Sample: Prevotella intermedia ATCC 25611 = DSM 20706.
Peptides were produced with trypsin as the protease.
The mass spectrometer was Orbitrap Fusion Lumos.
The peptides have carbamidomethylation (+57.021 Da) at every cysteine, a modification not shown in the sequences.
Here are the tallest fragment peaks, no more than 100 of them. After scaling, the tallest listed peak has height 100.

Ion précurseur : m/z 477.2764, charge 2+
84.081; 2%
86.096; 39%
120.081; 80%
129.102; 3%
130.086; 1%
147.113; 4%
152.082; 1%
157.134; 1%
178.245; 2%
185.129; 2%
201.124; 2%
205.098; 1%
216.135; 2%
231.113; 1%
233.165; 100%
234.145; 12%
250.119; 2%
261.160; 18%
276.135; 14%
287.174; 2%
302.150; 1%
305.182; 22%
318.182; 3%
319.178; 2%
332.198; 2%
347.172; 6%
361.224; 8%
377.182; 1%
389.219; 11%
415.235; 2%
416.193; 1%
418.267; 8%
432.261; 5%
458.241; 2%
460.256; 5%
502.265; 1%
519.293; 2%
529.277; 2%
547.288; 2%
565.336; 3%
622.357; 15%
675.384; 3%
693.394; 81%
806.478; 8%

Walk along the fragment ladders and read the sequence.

Precursor (2+) at m/z 477.2764: neutral mass 952.538 Da.

y-ion ladder, read starting at the C-terminus, from H2O plus a proton (19.018):
y1 147.113: +128.095 = K
y2 234.145: +87.032 = S
y3 305.182: +71.037 = A
y4 418.267: +113.085 = L/I
y5 565.336: +147.069 = F
y6 622.357: +57.021 = G
y7 693.394: +71.037 = A
y8 806.478: +113.084 = L/I
What is left from the last y ion to MH+: 147.07 = F

b-ion ladder, read starting at the N-terminus, from a single proton (1.007):
b2 261.160: +260.153 = possibly F + L/I
b3 332.198: +71.038 = A
b4 389.219: +57.021 = G

The spectrum matches FIAGFIASK, whose calculated mass is 952.538 Da. The masses do not tell L from I, so that choice is not read from the ladders.

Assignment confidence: very high, 99%
Assigned peaks: immonium K-NH3 84.081, immonium L/I 86.096, immonium F 120.081, y1-H2O 129.102, y1-NH3 130.086, y1 147.113, internal-IA-CO 157.134, internal-IA 185.129, y4-NH3 2+ 201.124, internal-GF 205.098, y2-H2O 216.135, a2 233.165, y2 234.145, b2 261.160, internal-AGF 276.135, y3-H2O 287.174, y3 305.182, internal-GFI 318.182, b3 332.198, a4 361.224, b4 389.219, y4 418.267, y5 565.336, y6 622.357, y7-H2O 675.384, y7 693.394, y8 806.478